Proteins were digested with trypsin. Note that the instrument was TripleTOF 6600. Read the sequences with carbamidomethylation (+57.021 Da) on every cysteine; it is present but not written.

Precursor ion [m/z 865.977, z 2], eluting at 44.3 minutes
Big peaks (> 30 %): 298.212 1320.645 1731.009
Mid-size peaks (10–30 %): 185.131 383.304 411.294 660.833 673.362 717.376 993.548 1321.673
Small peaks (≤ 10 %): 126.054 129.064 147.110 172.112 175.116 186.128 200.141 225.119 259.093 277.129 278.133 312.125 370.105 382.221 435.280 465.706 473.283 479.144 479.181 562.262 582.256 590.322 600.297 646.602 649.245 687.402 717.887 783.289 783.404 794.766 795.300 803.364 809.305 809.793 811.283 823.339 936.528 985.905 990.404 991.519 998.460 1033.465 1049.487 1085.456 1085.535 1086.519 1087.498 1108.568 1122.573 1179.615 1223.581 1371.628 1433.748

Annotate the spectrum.
y1 at 175.116; b2 at 185.131; b3 at 298.212; a4 at 383.304; b4 at 411.294; y3 at 435.280; y12^2 at 660.833; y13^2 at 717.376; y8 at 936.528; y9 at 993.548; y10 at 1108.568; y12 at 1320.645; y13 at 1433.748

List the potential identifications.
1) LALLPDDGPSGLFFIR (confidence 99%)